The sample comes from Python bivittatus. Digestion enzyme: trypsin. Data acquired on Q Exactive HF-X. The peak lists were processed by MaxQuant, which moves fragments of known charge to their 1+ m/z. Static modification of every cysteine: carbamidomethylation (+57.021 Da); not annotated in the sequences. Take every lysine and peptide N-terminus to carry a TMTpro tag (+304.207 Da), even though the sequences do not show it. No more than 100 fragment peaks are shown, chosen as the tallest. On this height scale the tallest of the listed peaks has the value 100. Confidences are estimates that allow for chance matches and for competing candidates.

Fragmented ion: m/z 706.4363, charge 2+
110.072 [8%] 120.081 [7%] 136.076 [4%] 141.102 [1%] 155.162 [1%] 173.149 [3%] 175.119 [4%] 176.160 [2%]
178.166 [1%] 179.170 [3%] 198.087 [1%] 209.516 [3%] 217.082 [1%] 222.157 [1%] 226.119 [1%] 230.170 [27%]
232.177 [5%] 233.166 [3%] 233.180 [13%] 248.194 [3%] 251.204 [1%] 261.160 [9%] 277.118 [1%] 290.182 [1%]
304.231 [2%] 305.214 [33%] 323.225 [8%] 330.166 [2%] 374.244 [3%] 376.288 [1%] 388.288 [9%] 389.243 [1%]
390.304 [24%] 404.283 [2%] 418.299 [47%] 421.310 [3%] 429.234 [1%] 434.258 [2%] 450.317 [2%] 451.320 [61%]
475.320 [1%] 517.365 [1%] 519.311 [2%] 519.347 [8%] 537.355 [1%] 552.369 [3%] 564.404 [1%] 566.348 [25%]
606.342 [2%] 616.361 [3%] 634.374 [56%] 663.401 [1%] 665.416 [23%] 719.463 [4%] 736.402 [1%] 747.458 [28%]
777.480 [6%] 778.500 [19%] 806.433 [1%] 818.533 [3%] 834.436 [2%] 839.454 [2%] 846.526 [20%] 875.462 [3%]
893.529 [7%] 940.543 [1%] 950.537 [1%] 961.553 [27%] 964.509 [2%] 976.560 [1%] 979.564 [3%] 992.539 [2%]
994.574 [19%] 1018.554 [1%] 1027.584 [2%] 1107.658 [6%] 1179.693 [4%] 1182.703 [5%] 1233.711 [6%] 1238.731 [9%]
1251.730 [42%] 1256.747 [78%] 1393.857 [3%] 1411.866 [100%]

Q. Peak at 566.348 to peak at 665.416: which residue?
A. Delta = 99.068; match: valine (V) (residue mass 99.068).

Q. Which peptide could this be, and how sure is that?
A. {"ITDIVDK": 0.99}

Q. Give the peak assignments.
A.
451.320,y1
566.348,y2
665.416,y3
778.500,y4
893.529,y5
994.574,y6
418.299,b1
519.347,b2
634.374,b3
747.458,b4
846.526,b5
961.553,b6
976.560,y6-H2O
616.361,b3-H2O
390.304,a1
719.463,a4
818.533,a5
1411.866,prec
217.082,internal TD
330.166,internal TDI
429.234,internal TDIV
305.214,cleaved tag

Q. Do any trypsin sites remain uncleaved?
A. Zero.

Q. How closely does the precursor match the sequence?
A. The calculated value is m/z 706.4362, and the resulting error is +0.1 ppm.

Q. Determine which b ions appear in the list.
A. b1, b2, b3, b4, b5 and b6.

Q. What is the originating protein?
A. Methyltransferase DDB_G0268948 (LOC103066324, A0A9F2R9H0), residues 196 to 202.